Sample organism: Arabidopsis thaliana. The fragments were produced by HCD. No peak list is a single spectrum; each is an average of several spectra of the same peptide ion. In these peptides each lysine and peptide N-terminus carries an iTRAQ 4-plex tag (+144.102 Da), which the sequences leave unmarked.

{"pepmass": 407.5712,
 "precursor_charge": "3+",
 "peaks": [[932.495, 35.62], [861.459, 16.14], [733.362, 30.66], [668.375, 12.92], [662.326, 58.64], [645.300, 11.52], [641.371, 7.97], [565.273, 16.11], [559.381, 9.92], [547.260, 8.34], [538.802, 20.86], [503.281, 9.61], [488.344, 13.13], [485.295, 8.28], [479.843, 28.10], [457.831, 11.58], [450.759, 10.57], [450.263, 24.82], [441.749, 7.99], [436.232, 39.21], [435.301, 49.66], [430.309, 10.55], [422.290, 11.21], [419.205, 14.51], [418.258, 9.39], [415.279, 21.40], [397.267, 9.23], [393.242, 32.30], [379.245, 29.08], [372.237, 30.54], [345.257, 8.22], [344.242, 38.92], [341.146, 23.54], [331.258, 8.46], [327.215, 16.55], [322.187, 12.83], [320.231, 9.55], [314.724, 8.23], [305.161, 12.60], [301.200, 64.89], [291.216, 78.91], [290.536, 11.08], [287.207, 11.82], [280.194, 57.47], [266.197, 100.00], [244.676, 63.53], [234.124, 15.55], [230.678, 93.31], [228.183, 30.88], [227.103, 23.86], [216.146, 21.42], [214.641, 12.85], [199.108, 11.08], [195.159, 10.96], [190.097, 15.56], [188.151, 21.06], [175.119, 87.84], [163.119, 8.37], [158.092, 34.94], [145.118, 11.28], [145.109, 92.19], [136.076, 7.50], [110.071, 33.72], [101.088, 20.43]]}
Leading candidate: AKAPENFR
Confidence: 99%
PTMs: only the fixed ones | Calculated mass: 1219.6917 Da | Protein's organism: Arabidopsis thaliana | Residues whose order the peaks leave open: none
Annotation:
* 175.119 = y1
* 322.187 = y2
* 436.232 = y3
* 565.273 = y4
* 662.326 = y5
* 733.362 = y6
* 503.281 = y7 2+
* 216.146 = b1
* 488.344 = b2
* 244.676 = b2 2+
* 559.381 = b3
* 280.194 = b3 2+
* 393.242 = b5 2+
* 450.263 = b6 2+
* 158.092 = y1-NH3
* 305.161 = y2-NH3
* 419.205 = y3-NH3
* 547.260 = y4-H2O
* 645.300 = y5-NH3
* 441.749 = b6-NH3 2+
* 188.151 = a1
* 341.146 = PEN internal
* 145.109 = whole tag
* 450.759 = b6 2+ isotope